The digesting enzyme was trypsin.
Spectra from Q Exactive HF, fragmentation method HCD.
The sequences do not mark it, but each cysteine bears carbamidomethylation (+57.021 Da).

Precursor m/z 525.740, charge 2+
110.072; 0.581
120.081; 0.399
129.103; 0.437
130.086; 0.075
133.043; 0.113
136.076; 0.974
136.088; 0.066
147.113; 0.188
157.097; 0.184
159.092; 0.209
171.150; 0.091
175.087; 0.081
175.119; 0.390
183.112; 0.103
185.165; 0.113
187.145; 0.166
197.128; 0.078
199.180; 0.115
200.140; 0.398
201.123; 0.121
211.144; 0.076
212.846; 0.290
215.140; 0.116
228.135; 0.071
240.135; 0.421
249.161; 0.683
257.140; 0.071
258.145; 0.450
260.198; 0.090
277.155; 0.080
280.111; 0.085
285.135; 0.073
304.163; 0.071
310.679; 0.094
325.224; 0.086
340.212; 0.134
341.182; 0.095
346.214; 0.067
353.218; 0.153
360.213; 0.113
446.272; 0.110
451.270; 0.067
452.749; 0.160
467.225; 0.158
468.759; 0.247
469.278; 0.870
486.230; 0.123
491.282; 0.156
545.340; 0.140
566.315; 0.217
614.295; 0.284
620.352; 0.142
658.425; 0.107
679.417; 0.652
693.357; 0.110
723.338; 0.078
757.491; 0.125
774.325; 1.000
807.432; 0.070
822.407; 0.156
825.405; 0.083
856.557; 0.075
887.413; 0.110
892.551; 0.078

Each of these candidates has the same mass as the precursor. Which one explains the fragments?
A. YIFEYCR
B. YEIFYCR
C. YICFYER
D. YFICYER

(C)

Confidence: 0.99
What each peak is:
120.081,imm. F
133.043,imm. C(cam)
136.076,imm. Y
175.119,y(1)
249.161,a(2)
277.155,b(2)
304.163,y(2)
467.225,y(3)
614.295,y(4)
774.325,y(5)
887.413,y(6)